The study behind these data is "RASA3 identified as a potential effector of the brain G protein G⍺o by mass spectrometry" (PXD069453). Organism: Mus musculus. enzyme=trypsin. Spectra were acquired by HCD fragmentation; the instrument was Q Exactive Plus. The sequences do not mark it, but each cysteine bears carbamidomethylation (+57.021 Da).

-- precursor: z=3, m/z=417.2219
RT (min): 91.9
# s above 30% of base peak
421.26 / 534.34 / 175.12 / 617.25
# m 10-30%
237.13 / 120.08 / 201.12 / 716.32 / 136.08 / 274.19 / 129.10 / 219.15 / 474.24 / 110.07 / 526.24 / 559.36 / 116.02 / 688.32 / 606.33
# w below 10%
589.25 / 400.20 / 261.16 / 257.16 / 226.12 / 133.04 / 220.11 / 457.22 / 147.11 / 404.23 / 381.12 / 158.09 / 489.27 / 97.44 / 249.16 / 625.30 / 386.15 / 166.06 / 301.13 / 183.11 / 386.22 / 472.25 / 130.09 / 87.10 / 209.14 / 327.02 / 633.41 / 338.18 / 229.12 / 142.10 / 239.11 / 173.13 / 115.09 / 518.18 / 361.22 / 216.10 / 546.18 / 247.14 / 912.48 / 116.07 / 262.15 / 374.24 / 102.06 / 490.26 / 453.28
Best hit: VHYGCVIFVR (prob. 0.99)
PTMs: only the fixed ones | Elemental formula: C58H88N16O13S | Neutral mass: 1248.644 Da
Peak identities:
* 175.12 = y1
* 274.19 = y2
* 421.26 = y3
* 534.34 = y4
* 633.41 = y5
* 237.13 = b2
* 400.20 = b3
* 457.22 = b4
* 617.25 = b5
* 716.32 = b6
* 158.09 = y1-17
* 257.16 = y2-17
* 404.23 = y3-17
* 220.11 = b4-18^2
* 209.14 = a2
* 589.25 = a5
* 688.32 = a6
* 219.15 = internal FV-28
* 247.14 = internal FV
* 261.16 = internal IF
* 301.13 = internal HY
* 381.12 = internal YGC
* 518.18 = internal HYGC
* 110.07 = H immonium
* 120.08 = F immonium
* 133.04 = C(cam) immonium
* 136.08 = Y immonium